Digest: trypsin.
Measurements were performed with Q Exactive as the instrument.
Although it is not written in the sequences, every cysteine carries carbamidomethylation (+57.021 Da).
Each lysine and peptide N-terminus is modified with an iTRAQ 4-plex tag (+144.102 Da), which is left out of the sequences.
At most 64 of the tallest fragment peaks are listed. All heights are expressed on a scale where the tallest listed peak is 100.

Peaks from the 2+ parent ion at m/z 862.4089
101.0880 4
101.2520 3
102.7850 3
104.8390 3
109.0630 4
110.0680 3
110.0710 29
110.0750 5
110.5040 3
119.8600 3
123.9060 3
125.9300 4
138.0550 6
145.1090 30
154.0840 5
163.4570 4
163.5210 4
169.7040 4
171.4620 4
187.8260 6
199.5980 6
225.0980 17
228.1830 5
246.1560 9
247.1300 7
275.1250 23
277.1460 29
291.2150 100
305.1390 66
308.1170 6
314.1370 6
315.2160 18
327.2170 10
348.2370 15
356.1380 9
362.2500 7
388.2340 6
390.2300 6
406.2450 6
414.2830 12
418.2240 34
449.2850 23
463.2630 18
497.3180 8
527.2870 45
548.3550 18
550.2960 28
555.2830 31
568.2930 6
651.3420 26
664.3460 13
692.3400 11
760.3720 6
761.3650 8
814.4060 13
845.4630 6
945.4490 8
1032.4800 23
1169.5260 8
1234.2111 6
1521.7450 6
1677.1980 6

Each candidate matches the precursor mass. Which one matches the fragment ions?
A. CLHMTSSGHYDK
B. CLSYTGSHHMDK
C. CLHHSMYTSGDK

CLHHSMYTSGDK, choice C.

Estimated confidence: 0.99
Peak identities: 110.0710 [imm H], 145.1090 [whole tag], 225.0980 [int(HS)], 247.1300 [int(HH-CO)], 275.1250 [int(HH)], 277.1460 [a1], 291.2150 [y1], 305.1390 [b1], 356.1380 [int(HSM)], 388.2340 [y2-H2O], 390.2300 [a2], 406.2450 [y2], 418.2240 [b2], 463.2630 [y3], 527.2870 [a3], 550.2960 [y4], 555.2830 [b3], 651.3420 [y5], 664.3460 [a4], 692.3400 [b4], 761.3650 [b5-H2O], 814.4060 [y6], 945.4490 [y7], 1032.4800 [y8]